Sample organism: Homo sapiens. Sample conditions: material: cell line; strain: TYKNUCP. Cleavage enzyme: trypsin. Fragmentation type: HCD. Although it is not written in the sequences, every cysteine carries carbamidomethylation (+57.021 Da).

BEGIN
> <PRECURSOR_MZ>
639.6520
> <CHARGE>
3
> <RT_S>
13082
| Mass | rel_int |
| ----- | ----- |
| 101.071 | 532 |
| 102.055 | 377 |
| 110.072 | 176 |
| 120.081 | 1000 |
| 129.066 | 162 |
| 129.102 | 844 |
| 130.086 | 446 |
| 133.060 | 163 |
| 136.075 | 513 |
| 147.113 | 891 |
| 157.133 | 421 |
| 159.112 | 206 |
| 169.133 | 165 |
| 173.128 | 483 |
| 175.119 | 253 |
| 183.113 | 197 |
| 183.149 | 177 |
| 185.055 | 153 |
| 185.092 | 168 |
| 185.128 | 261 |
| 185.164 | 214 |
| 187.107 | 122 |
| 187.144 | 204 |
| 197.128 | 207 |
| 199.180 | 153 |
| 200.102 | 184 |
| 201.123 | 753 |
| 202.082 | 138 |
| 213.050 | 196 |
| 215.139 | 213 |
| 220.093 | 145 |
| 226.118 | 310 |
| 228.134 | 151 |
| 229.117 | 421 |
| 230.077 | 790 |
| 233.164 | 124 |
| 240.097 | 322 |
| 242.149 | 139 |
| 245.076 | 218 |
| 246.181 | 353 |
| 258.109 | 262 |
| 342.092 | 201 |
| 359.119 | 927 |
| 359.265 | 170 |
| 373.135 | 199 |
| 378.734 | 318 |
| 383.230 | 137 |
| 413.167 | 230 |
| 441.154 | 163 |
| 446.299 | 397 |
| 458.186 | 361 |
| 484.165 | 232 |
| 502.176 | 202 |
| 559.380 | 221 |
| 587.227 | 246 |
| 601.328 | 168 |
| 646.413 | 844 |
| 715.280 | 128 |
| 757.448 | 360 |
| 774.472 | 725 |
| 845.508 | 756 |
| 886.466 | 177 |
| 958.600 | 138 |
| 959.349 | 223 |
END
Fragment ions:
147.113  y1
246.181  y2
359.265  y3
446.299  y4
559.380  y5
646.413  y6
774.472  y7
845.508  y8
958.600  y9
230.077  b2
359.119  b3
458.186  b4
587.227  b5
959.349  b8
129.102  y1-H2O
130.086  y1-NH3
215.139  y4-NH3²⁺
757.448  y7-NH3
378.734  y7-H2O²⁺
213.050  b2-NH3
342.092  b3-NH3
202.082  a2
157.133  internal-LA-CO
173.128  internal-SL-CO
183.113  internal-SL-H2O
185.128  internal-LA
200.102  internal-AQ
201.123  internal-SL
229.117  internal-EV
240.097  internal-EQ-H2O
245.076  internal-ED
258.109  internal-EQ
373.135  internal-QED
502.176  internal-EQED
101.071  immonium Q
102.055  immonium E
Candidate: DNEVEQEDLAQSLSLVK (0.99)
Molecular formula: C80H133N21O33
Error: -1.7 ppm
From protein: A-kinase anchor protein 13 (AKAP13, Q12802)
Measured neutral mass: 1915.934 Da
Order not shown by the fragments: D1-N2, Q6-D8